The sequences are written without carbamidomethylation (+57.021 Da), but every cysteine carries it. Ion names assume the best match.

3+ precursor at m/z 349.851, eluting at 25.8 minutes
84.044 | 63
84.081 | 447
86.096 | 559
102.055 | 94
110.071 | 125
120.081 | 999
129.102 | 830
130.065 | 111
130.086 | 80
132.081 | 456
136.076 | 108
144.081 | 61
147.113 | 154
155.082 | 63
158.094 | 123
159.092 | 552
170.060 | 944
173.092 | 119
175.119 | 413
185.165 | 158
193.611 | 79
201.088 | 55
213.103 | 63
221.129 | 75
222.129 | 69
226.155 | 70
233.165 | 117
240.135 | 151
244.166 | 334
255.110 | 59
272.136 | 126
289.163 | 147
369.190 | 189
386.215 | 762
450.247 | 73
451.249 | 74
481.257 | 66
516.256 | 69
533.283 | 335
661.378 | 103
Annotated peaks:
120.081 → imm F
386.215 → y3
159.092 → imm W
84.081 → imm K-NH3
175.119 → y1
533.283 → y4
369.190 → y3-NH3
289.163 → y2
272.136 → y2-NH3
158.094 → y1-NH3
173.092 → int(AE-CO)
661.378 → y5
102.055 → imm E
193.611 → y3++
221.129 → y5+++
516.256 → y4-NH3
84.044 → imm E-H2O
201.088 → int(AE)
Best candidate: WAEKFPNR 0.99
Modifications: none
Elemental formula: C49H70N14O12
Matched intensity: 50%
Order taken from the database: W1-E3

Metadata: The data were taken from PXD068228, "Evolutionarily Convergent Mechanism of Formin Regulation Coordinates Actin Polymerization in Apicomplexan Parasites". The origin of the sample is Toxoplasma gondii ME49. The study asks how formin 1 (FRM1) in Toxoplasma gondii is positioned at the parasite apex and regulated during the switch from intracellular replication to motility. Proteins bound to beads, likely co-purifying with FRM1, were identified by mass spectrometry; this revealed a complex with a protein methyltransferase. enzyme=trypsin. Which instrument? Orbitrap Eclipse.